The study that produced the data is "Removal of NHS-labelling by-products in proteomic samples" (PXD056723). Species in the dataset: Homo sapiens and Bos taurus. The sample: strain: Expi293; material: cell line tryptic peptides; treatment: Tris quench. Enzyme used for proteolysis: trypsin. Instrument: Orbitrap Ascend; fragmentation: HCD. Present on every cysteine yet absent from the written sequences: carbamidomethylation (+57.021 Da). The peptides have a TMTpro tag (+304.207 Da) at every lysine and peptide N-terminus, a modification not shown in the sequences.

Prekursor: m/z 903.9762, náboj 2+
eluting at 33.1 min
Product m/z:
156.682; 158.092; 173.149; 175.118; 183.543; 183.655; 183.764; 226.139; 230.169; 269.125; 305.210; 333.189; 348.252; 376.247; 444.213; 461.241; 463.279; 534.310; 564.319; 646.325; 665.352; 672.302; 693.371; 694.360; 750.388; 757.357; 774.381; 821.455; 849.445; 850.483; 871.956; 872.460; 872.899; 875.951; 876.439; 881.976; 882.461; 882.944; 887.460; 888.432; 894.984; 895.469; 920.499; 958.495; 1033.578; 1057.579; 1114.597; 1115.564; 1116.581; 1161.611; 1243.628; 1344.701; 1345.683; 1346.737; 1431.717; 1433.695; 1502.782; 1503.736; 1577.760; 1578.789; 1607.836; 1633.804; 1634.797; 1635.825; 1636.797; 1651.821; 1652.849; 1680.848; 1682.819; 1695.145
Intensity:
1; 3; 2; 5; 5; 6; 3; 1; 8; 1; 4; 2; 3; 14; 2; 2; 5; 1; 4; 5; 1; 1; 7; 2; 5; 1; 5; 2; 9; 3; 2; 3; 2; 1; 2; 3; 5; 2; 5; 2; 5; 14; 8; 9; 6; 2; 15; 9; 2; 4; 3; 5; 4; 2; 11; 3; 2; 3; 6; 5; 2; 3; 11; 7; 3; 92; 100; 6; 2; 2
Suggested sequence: ASTEGVAIQGQQGTR
Chance of being right: 0.99
Modifications: only the fixed ones | Molecular formula: C68[13C]7H128N22[15N]2O27 | Calculated monoisotopic mass: 1805.9556 Da | Error: -9.8 ppm | Matched intensity: 33% | Bond coverage: 12 of 14 | Neutral mass: 1805.938 Da | Residues whose order the peaks leave open: G10-Q11, G13-T14
Annotated peaks: 158.09 is y1-NH3, 175.12 is y1, 305.21 is intact tag, 333.19 is y3, 348.25 is a1, 376.25 is b1, 444.21 is y4-NH3, 461.24 is y4, 463.28 is b2, 564.32 is b3, 646.33 is y6, 693.37 is b4, 750.39 is b5, 757.36 is y7-NH3, 774.38 is y7, 849.45 is b6, 887.46 is y8, 894.98 is prec-H2O(2+), 895.47 is prec-NH3(2+), 920.50 is b7, 958.50 is y9, 1033.58 is b8, 1057.58 is y10, 1114.60 is y11, 1243.63 is y12, 1344.70 is y13, 1346.74 is b11, 1431.72 is y14